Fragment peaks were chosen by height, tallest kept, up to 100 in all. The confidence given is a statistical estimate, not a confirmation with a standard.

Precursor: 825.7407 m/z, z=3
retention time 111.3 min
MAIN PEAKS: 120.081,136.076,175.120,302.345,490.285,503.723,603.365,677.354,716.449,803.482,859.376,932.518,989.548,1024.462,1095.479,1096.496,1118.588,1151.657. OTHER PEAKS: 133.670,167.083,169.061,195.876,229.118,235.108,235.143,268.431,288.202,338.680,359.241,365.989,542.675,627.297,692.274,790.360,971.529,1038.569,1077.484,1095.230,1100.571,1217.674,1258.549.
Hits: {"YPGC(cam)VNVSFAYVEGESLLMALR": "high, 99%"}
Formula: C111H171N27O33S2; Monoisotopic mass: 2474.1974 Da; Error: +1.2 ppm; Explained intensity: 76%; Backbone bonds with an ion: 14 of 21; Protein: Cysteine desulfurase, mitochondrial (NFS1, P25374); Organism: Saccharomyces cerevisiae; Order not fixed by the main ion series: Y1-V7, S8-F9
Fragment ions:
m/z 120.081: imm F
m/z 136.076: imm Y
m/z 175.120: y1
m/z 229.118: internal VE
m/z 235.108: internal SF
m/z 288.202: y2
m/z 359.241: y3
m/z 490.285: y4
m/z 603.365: y5
m/z 627.297: internal PGC(cam)VNV
m/z 716.449: y6
m/z 790.360: b7
m/z 803.482: y7
m/z 859.376: b8-18
m/z 932.518: y8
m/z 971.529: y9-18
m/z 989.548: y9
m/z 1024.462: b9
m/z 1077.484: b10-18
m/z 1095.479: b10
m/z 1100.571: y10-18
m/z 1118.588: y10
m/z 1217.674: y11
m/z 1258.549: b11

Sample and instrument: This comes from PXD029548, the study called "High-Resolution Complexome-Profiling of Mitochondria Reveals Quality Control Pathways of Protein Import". Source species: Saccharomyces cerevisiae. Complexome profiling of yeast mitochondria: digitonin-solubilised mitochondrial protein assemblies were separated by blue native gel electrophoresis, the gel lane was cryo-sliced into 0.3 mm slices and each slice was analysed by quantitative LC-MS to build abundance-mass profiles for the mitochondrial proteome. The profiles were used to find assemblies and quality-control factors at the protein import gate. The sample: material: isolated mitochondria; extract: digitonin-solubilised protein complexes, blue native gel slice; fraction: gel slice 113. Digested with trypsin. The instrument in this experiment was Orbitrap Exploris 480.